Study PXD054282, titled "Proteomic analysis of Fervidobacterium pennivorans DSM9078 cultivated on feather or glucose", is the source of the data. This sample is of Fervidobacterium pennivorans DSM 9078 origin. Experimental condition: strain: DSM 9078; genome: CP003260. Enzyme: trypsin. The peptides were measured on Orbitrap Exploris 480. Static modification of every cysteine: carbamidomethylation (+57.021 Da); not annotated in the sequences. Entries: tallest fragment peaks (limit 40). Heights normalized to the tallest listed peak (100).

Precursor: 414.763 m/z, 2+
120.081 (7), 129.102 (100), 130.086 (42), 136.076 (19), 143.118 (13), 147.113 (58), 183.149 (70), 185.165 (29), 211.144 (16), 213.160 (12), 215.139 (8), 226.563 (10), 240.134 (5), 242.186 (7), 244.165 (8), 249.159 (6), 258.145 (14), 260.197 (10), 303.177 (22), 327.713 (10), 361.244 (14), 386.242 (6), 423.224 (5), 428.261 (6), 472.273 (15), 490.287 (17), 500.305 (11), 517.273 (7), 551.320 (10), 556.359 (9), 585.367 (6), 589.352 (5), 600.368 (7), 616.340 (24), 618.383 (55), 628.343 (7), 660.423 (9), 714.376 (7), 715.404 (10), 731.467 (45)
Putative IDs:
  PLKETLK, secure
PTMs: none
Calculated mass: 827.5117 Da
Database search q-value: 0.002
Residues whose order the peaks leave open: none
Assigned peaks: 129.10: y1-H2O; 130.09: y1-NH3; 147.11: y1; 183.15: a2; 211.14: b2; 215.14: internal TL; 240.13: internal KE-H2O; 242.19: y2-H2O; 258.15: internal KE; 260.20: y2; 361.24: y3; 472.27: y4-H2O; 490.29: y4; 551.32: b5-H2O; 600.37: y5-H2O; 618.38: y5; 731.47: y6